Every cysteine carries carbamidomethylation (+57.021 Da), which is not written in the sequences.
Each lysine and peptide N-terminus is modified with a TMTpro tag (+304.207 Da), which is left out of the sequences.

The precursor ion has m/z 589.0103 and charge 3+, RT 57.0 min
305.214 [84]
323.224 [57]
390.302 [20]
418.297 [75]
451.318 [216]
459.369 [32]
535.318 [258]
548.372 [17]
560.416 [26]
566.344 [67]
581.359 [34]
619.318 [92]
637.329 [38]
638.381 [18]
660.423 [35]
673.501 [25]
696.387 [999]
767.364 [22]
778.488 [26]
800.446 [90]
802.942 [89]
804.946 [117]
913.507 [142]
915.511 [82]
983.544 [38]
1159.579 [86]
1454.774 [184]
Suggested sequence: LYDLRSFDK (confidence 0.99)
Modifications: only the fixed ones | Calculated monoisotopic mass: 1764.0067 Da | Mass error: +1.3 ppm | Matched intensity: 62% | Backbone bonds with an ion: 6 of 8 | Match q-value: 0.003 | Source protein: WD repeat-containing protein 82 (WDR82, Q6UXN9) | Position in protein: 173-181 | Taxon: Homo sapiens | Observed mass: 1764.009 Da | Order taken from the database: L4-R5, S6-F7
Labelled peaks: 305.21 intact tag; 390.30 a1; 418.30 b1; 451.32 y1; 535.32 y6²⁺; 566.34 y2; 581.36 b2; 696.39 b3; 800.45 y4

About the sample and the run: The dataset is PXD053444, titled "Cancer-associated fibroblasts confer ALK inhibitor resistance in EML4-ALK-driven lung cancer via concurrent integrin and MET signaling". The sample originates from Homo sapiens. Conditions of this sample: run type: fraction series; extract: whole proteome (no phospho-enrichment); tmt channels: vehicle (DMSO) or ALK inhibitor (AL1), monoculture or coculture with fibroblasts, 4 replicates each; fraction: 22. Proteins were digested with trypsin. Mass spectrometer used: Q Exactive.